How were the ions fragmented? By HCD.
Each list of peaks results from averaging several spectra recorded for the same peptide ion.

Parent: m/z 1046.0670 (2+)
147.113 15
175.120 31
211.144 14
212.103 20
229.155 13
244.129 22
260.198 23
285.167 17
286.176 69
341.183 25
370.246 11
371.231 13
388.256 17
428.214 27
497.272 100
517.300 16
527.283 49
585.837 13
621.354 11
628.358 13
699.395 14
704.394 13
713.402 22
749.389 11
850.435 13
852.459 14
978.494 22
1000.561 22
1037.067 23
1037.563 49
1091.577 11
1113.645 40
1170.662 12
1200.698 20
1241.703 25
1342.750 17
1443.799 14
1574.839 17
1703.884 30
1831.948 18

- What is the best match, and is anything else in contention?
  RQPFVASTLLGATTMEQLK
Confidence in the match: 99%
Other candidates: none found

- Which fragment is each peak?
  147.113 -> y1, 260.198 -> y2, 388.256 -> y3, 517.300 -> y4, 749.389 -> y6, 850.435 -> y7, 978.494 -> y9, 1091.577 -> y10, 285.167 -> b2, 628.358 -> b5, 699.395 -> b6, 1000.561 -> b9, 1113.645 -> b10, 1170.662 -> b11, 585.837 -> b11^2, 1241.703 -> b12, 621.354 -> b12^2, 1342.750 -> b13, 1443.799 -> b14, 1574.839 -> b15, 1703.884 -> b16, 1831.948 -> b17, 370.246 -> y3-H2O, 371.231 -> y3-NH3, 713.402 -> b14-H2O^2, 1037.067 -> prec-H2O^2, 1037.563 -> prec-NH3^2

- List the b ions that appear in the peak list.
  b2, b5, b6, b9, b10, b11, b12, b13, b14, b15, b16 and b17.

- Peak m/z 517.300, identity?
  The peak at m/z 517.300 is assigned to y4, which represents the last 4 residues (EQLK), charge 1+.

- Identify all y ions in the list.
  y1, y2, y3, y4, y6, y7, y9 and y10.